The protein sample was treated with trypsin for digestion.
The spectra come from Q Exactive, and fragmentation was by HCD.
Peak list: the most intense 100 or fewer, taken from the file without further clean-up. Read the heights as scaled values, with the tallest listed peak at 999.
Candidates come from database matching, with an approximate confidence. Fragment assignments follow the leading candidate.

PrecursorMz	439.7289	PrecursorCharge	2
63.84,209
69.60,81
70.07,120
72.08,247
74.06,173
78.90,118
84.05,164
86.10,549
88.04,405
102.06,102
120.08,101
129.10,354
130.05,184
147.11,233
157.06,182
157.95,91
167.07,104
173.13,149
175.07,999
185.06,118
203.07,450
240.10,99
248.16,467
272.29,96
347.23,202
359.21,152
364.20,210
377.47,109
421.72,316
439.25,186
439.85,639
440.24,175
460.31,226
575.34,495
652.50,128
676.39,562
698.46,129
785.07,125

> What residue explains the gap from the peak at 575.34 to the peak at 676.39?
The match is threonine (T): gap 101.05, residue mass 101.05.

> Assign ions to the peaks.
147.11 y1+ +K, 248.16 y2+ +T, 347.23 y3+ +V, 460.31 y4+ +L, 575.34 y5+ +D, 676.39 y6+ +T, 203.07 b2+ +DS, 129.10 y1-H2O+, 185.06 b2-H2O+, 88.04 a1+, 175.07 a2+, 72.08 imm V, 74.06 imm T, 86.10 imm L/I

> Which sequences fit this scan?
DSTDLVTK
Certainty: highly likely

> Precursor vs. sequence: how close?
With a calculated m/z of 439.7269, the error comes to +4.5 ppm.

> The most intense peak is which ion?
The ion observed at m/z 175.07 is a2+. It represents the first 2 residues (DS), charge 1+, minus CO.

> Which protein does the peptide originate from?
T-complex protein 1 subunit alpha (cct-1, P41988), residues 462 to 469.